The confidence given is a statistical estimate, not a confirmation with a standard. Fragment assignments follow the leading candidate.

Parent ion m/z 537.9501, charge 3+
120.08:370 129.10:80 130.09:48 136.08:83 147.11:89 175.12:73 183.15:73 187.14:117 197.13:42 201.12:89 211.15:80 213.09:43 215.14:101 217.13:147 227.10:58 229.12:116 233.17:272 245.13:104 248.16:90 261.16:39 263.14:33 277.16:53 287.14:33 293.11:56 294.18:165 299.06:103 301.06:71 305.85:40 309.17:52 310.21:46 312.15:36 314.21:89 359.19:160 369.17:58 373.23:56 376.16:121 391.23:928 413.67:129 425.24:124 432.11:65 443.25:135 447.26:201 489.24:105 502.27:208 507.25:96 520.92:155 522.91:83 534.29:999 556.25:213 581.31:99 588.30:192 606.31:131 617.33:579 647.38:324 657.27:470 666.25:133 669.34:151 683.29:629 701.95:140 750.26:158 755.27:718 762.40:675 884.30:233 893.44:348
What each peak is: 147.11 -> y1 | 248.16 -> y2 | 447.26 -> y4 | 534.29 -> y5 | 647.38 -> y6 | 762.40 -> y7 | 893.44 -> y8 | 215.14 -> b2 | 314.21 -> b3 | 443.25 -> b4 | 606.31 -> b5 | 129.10 -> y1-18 | 130.09 -> y1-17 | 359.19 -> y3-17 | 197.13 -> b2-18 | 425.24 -> b4-18 | 588.30 -> b5-18 | 187.14 -> a2 | 287.14 -> internal SAQ | 136.08 -> immonium Y
Top hit: TLVEYIMDISAQTK
Confidence: very strong
Could also be: none found
Modified residues: none
Elemental formula: C71H118N16O24S
Calculated monoisotopic mass: 1610.8226 Da
Precursor error: +3.7 ppm
Intensity explained: 35%
Bonds covered: 11 of 13
Measured neutral mass: 1610.828 Da

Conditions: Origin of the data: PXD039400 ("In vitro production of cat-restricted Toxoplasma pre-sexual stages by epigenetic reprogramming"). Species in the dataset: Homo sapiens and Toxoplasma gondii RH. Sample conditions: strain: RH AP2XII-1 mAID / AP2XI-2 mAID; material: infected human foreskin fibroblast cells; genotype: AP2XII-1 and AP2XI-2 conditional double knockdown (auxin-inducible degron); treatment: indole-3-acetic acid (AP2 depletion); time: 48 h; medium: DMEM with 10% fetal bovine serum. Digestion of the proteins employed trypsin. The measurements were made on Q Exactive HF.